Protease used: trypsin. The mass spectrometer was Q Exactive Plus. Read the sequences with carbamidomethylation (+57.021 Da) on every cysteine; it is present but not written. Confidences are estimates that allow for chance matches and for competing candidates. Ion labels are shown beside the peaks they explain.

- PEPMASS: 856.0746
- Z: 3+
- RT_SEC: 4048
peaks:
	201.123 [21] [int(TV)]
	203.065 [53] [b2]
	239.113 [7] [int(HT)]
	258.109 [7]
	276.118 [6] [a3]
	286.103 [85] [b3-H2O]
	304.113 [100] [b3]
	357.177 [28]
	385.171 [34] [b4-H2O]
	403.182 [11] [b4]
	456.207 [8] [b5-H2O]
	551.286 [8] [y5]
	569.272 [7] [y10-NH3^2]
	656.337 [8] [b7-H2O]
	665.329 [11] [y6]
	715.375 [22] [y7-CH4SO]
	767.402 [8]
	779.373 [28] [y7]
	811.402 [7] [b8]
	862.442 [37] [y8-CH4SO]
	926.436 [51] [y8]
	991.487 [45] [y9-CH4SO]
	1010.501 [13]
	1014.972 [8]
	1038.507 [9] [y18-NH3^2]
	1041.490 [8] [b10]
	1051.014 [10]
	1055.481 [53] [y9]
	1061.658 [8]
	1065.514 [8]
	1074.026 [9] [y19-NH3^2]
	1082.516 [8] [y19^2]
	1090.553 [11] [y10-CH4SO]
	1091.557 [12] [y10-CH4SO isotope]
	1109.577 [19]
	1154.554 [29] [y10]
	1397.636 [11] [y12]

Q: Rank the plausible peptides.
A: SDTVASLHTEKNEVEFNNGM(+15.99)TVK, almost certain